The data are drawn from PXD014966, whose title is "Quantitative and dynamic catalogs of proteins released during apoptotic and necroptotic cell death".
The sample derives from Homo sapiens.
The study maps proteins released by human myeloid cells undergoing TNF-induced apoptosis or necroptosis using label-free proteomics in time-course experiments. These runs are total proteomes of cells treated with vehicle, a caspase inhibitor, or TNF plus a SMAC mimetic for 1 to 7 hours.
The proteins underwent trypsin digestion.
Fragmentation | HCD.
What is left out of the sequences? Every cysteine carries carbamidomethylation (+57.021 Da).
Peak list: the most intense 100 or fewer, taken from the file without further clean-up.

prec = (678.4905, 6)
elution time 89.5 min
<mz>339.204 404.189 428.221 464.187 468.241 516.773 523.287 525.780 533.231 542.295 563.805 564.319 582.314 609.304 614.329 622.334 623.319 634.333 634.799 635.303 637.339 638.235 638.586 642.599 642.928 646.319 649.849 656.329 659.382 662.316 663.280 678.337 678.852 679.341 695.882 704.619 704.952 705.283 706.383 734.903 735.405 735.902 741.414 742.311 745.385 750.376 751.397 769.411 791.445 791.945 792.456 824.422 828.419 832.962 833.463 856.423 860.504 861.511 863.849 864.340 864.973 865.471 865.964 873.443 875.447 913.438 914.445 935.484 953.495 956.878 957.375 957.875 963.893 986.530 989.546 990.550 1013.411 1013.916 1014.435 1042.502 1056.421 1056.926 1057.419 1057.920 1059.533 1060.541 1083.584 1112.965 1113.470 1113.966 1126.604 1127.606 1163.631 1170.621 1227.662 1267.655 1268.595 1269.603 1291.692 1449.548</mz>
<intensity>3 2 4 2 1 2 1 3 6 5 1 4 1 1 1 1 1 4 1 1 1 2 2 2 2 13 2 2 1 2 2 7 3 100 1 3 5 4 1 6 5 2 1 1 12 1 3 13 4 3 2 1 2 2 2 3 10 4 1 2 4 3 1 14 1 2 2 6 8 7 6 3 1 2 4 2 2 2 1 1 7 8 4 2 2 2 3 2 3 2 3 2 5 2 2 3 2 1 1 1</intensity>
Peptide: AQPNHDPNTHHCLCGADADLIM(ox)LGLATHEPNFTIIR
Confidence: very likely
Theoretical neutral mass: 4064.9044 Da | Precursor error: -1.2 ppm | Bond coverage: 13 of 35 | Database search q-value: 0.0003 | Species: Homo sapiens
What each peak is:
860.50 y7
989.55 y8 +E
1126.60 y9 +H
563.81 y9²⁺
1227.66 y10 +T
614.33 y10²⁺
649.85 y11²⁺ +A
706.38 y12²⁺ +L
734.90 y13²⁺ +G
791.45 y14²⁺ +L
864.97 y15²⁺ +M(ox)
663.28 b6
642.60 b17³⁺
1056.42 b19²⁺ +AD
704.62 b19³⁺
1112.97 b20²⁺ +L
742.31 b20³⁺
832.96 y15-CH4SO²⁺
464.19 internal PNHD
642.93 b17³⁺ iso1
704.95 b19³⁺ iso1
705.28 b19³⁺ iso2
735.41 y13²⁺ iso1
735.90 y13²⁺ iso2
791.95 y14²⁺ iso1
833.46 y15-CH4SO²⁺ iso1
861.51 y7 iso1
865.47 y15²⁺ iso1
990.55 y8 iso1
1056.93 b19²⁺ iso1
1057.42 b19²⁺ iso2
1057.92 b19²⁺ iso3
1113.47 b20²⁺ iso1
1113.97 b20²⁺ iso2
1127.61 y9 iso1
Probably co-isolated: KLDPDSIPSPIQVIENDR [z=3] - y3 404.19, y4 533.23, y5 646.32, b6 656.33, y6 745.39, b7 769.41, y7 873.44, b9 953.50, y8 986.53, y9 1083.58, b11 1163.63, b12 1291.69